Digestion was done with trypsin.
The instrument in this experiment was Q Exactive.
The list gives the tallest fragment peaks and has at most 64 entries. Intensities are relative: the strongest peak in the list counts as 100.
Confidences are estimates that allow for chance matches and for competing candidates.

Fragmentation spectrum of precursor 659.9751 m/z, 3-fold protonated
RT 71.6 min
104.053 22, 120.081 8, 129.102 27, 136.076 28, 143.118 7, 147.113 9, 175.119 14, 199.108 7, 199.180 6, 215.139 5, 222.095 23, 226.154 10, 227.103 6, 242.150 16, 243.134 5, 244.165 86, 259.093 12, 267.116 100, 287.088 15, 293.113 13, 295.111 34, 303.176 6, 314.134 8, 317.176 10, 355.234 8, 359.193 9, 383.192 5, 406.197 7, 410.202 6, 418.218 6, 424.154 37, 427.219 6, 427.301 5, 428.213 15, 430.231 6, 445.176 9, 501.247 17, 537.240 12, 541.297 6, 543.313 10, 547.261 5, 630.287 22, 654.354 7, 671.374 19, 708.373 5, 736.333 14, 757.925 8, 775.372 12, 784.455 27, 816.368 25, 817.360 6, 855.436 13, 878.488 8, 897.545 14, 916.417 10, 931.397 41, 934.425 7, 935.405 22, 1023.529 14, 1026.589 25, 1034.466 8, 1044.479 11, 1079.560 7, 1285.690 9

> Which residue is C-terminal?
Residue: arginine (R).

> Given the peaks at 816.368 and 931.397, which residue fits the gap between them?
For a gap of 115.029, the match is aspartate (D), with residue mass 115.027.

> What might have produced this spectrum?
KYPESMPTIDWEYYR, 99%

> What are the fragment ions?
y6+ 931.397, immonium Y 136.076, y5+ 816.368, y4+ 630.287, immonium M 104.053, y3+ 501.247, y1+ 175.119, b6+ 736.333, y7+ 1044.479, b8-H2O+ 916.417, internal PESM 445.176, internal PES 314.134, internal PTID 427.219
Likely also present: MYELIQIADPK/2 at m/z 660.85, with y1+ 147.113, y2+ 244.165, b2+ 295.111, y3+ 359.193, b3+ 424.154, y4+ 430.231, b4+ 537.240, y5+ 543.313, y6+ 671.374, y7+ 784.455, y8+ 897.545, y9+ 1026.589